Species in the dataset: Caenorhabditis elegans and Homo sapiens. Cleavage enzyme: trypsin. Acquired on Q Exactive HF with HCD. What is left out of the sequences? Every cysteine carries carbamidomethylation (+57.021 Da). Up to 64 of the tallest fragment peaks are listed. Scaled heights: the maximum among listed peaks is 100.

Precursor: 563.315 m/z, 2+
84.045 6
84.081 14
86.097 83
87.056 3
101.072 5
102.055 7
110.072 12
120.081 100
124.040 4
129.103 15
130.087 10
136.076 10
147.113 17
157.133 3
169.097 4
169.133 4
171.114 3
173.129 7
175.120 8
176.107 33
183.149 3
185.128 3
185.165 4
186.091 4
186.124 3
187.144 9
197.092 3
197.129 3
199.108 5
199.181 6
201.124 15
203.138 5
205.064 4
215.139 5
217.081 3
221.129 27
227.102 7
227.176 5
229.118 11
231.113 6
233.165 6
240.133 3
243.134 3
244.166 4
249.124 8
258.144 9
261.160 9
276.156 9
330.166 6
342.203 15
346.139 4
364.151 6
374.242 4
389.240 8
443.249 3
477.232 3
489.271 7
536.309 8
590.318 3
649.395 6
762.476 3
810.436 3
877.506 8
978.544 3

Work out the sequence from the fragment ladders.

A precursor at m/z 563.315 with charge 2+ means a neutral mass of 1124.615 Da.

y ladder, read from the C-terminal end, beginning with water plus a proton (19.018):
y1 147.113: +128.095 = K
y2 276.156: +129.043 = E
y3 389.240: +113.084 = L/I
y4 536.309: +147.069 = F
y5 649.395: +113.086 = L/I
y6 762.476: +113.081 = L/I
y7 877.506: +115.030 = D
y8 978.544: +101.038 = T
Subtract the last y ion from the whole peptide (MH+): 147.08 = F

In the b series, reading runs from the N-terminus and begins at a proton (1.007):
b2 249.124: +248.117 = a mass that would fit F + T
b3 364.151: +115.027 = D
b4 477.232: +113.081 = L/I
b5 590.318: +113.086 = L/I

FTDILFIEK matches; calculated mass 1124.612 Da. These steps cannot tell L from I.

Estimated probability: 0.99
Annotation: y(1) at 147.113; y(2) at 276.156; y(3) at 389.240; y(4) at 536.309; y(5) at 649.395; y(6) at 762.476; y(7) at 877.506; y(8) at 978.544; b(2) at 249.124; b(3) at 364.151; b(4) at 477.232; b(5) at 590.318; y(1)-H2O at 129.103; y(1)-NH3 at 130.087; y(2)-H2O at 258.144; b(2)-H2O at 231.113; b(3)-H2O at 346.139; a(2) at 221.129; internal IL-CO at 199.181; internal DI-CO at 201.124; internal IE-CO at 215.139; internal TD at 217.081; internal IL at 227.176; internal DI at 229.118; internal LF-CO at 233.165; internal IE at 243.134; internal LF at 261.160; internal TDI at 330.166; internal DIL at 342.203; internal ILF at 374.242; internal TDIL at 443.249; internal DILF at 489.271; E-H2O immonium at 84.045; K-NH3 immonium at 84.081; L/I immonium at 86.097; E immonium at 102.055; F immonium at 120.081